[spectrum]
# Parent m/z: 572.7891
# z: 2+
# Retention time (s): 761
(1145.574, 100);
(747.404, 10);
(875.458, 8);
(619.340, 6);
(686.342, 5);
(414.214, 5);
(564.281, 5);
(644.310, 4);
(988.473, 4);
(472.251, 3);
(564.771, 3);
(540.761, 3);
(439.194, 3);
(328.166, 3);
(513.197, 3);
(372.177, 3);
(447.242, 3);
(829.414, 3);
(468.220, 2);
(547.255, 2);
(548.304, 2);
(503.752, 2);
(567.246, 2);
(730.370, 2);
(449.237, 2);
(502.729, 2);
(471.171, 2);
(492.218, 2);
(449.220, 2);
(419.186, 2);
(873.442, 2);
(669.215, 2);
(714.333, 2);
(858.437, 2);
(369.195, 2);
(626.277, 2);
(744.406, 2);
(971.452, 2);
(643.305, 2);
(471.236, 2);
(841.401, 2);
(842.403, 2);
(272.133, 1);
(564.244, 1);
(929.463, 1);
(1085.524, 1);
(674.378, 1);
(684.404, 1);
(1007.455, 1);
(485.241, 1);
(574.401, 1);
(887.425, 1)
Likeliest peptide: RDEQ(deam)LAQQR
Assignment confidence: good, 90%
Other candidates: nothing close
Monoisotopic mass: 1143.5632 Da
Intensity explained: 13%
Cleavages seen: 6 of 8
From protein: DNA-directed RNA polymerase subunit beta' (rpoC, Q9AAU1)
Neutral mass: 1143.564 Da
Order not shown by the fragments: Q4-L5, Q8-R9
Annotated peaks:
y3-NH3+	414.214
precursor-NH3++	564.281
y8+	988.473
b4-NH3+	513.197
y7+	873.442
b6+	714.333
b5-NH3+	626.277
y6+	744.406
y8-NH3+	971.452
b5+	643.305
b7+	842.403
b2+	272.133
y4-NH3+	485.241

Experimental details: The specimen is from Caulobacter vibrioides NA1000. Sample conditions: strain: NA1000; material: whole cells. Peptides were produced with trypsin as the protease. Acquisition instrument: timsTOF Pro.